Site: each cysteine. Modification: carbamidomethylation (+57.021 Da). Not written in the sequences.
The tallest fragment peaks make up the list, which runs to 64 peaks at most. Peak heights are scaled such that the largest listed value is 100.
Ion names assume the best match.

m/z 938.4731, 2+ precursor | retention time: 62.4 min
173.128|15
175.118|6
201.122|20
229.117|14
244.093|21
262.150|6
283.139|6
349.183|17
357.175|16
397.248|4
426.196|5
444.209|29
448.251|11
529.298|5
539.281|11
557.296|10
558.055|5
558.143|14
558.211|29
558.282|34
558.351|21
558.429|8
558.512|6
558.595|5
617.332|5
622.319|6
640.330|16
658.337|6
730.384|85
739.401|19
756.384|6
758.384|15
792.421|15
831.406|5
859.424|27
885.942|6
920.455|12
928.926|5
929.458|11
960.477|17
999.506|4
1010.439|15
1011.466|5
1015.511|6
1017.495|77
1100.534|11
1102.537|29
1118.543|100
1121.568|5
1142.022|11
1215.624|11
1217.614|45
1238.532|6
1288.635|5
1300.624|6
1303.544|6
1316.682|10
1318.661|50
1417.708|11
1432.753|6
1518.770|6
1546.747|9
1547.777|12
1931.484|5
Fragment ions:
* 175.118 = y1
* 262.150 = y2
* 349.183 = y3
* 448.251 = y4
* 730.384 = y7
* 859.424 = y8
* 960.477 = y9
* 1017.495 = y10
* 1118.543 = y11
* 1217.614 = y12
* 1318.661 = y13
* 1546.747 = y15
* 201.122 = b2
* 444.209 = b4
* 557.296 = b5
* 658.337 = b6
* 1100.534 = y11-H2O
* 885.942 = y17-NH3++
* 426.196 = b4-H2O
* 539.281 = b5-H2O
* 640.330 = b6-H2O
* 739.401 = b7-H2O
* 999.506 = b10-NH3
* 173.128 = a2
* 529.298 = a5
* 929.458 = precursor-NH3++
* 229.117 = int(DL)
* 244.093 = int(QD)
* 283.139 = int(PGQ)
* 357.175 = int(IQD)
Proposed peptides:
#1 SIQDLTVTGTEPGQVSSR via the M+1 peak (prob. 90%)
Modified residues: none; Molecular formula: C77H131N23O31; Theoretical neutral mass: 1873.9381 Da; Intensity explained: 66%; Cleavages seen: 14 of 17; Protein match: Mitogen-activated protein kinase kinase kinase 7 (MAP3K7, O43318); Protein's organism: Homo sapiens

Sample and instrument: Sample origin: Homo sapiens. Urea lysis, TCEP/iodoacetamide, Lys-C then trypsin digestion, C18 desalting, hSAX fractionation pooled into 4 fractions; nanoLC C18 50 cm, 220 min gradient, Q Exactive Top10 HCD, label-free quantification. Conditions of this sample: strain: NB4; material: cells; medium: RPMI-1640; method: label-free nanoLC-MS/MS, Q Exactive, Top10 HCD. The digest was prepared with trypsin. Fragment ions were generated by HCD.